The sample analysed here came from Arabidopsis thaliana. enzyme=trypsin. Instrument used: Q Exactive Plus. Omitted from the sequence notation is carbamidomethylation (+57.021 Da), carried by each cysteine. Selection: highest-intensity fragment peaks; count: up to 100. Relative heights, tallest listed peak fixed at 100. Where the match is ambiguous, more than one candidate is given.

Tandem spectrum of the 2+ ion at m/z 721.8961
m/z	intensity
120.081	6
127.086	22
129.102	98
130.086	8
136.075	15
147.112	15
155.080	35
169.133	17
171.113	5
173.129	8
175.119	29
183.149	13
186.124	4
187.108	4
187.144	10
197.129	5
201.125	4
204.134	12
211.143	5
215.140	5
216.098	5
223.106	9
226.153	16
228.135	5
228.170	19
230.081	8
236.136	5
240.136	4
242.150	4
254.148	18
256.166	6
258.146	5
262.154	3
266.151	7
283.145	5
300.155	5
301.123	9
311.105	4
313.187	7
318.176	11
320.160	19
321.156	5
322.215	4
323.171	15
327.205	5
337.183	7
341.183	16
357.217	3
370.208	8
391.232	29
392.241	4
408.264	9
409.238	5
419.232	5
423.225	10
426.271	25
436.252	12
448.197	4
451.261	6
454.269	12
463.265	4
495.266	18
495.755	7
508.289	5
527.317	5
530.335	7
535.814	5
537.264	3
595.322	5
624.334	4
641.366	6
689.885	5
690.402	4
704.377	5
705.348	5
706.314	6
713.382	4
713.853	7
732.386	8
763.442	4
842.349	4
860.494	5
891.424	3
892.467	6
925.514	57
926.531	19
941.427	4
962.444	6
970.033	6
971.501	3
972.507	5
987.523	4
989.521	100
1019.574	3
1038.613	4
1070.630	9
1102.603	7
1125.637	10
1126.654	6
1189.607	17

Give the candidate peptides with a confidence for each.
- GPVSLPSQM(+15.99)NLKR | 99%

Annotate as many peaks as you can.
y1 at 175.119, y4 at 530.335, y7 at 892.467, y8 at 989.521, y8^2+ at 495.266, y9 at 1102.603, y10^2+ at 595.322, b2 at 155.080, b3 at 254.148, b4 at 341.183, b5 at 454.269, y8-18 at 971.501, y8-17 at 972.507, y8-64^2+ at 463.265, y9-64 at 1038.613, y10-64 at 1125.637, b3-18 at 236.136, b4-18 at 323.171, b5-18 at 436.252, a2 at 127.086, a3 at 226.153, a4 at 313.187, a5 at 426.271, p-17^2+ at 713.382

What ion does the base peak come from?
You are looking at y8 at m/z 989.521, which corresponds to the last 8 residues (PSQMNLKR), charge 1+.